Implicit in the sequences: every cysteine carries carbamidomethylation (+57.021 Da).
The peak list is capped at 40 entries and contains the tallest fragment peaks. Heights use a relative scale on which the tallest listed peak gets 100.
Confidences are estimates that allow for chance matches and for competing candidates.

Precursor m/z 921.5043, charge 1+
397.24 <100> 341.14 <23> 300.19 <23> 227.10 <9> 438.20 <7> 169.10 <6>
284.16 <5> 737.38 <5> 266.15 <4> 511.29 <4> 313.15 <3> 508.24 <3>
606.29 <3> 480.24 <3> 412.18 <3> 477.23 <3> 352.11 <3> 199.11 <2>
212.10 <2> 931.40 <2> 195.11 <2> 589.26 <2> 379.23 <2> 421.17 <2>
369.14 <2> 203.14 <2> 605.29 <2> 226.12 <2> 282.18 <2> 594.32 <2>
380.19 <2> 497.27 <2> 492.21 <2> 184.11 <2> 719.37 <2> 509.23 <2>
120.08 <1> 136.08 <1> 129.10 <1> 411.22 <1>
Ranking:
* ALPENPPAI	0.99
Elemental formula: C42H68N10O13
Theoretical neutral mass: 920.4967 Da
Precursor error: +0.3 ppm
Matched intensity: 84%
Bond coverage: 6 of 8
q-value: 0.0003
Order taken from the database: A1-L2, A8-I9
Explained peaks:
203.14  y2
300.19  y3
397.24  y4
511.29  y5
737.38  y7
282.18  b3
411.22  b4
719.37  b7
379.23  y4-H2O
508.24  b5-NH3
605.29  b6-NH3
169.10  int(PA)
184.11  int(NP-CO)
195.11  int(PP)
199.11  int(PE-CO)
212.10  int(NP)
227.10  int(PE)
266.15  int(PPA)
341.14  int(PEN)
380.19  int(NPPA)
438.20  int(PENP)
606.29  int(PENPPA)

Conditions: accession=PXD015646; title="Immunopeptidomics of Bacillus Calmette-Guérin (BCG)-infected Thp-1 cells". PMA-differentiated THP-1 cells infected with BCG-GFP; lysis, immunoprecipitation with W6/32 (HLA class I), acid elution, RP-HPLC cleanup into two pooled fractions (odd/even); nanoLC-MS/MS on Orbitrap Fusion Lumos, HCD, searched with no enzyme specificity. Experimental condition: organism: Homo sapiens infected with Mycobacterium bovis BCG; strain: THP-1; material: macrophage-like cells (PMA-differentiated); treatment: infection with BCG-GFP; extract: HLA class I-bound peptides (W6/32 immunoprecipitation); fraction: pooled odd HPLC fractions. Sample preparation did not include digestion with a protease. Spectra from Orbitrap Fusion Lumos.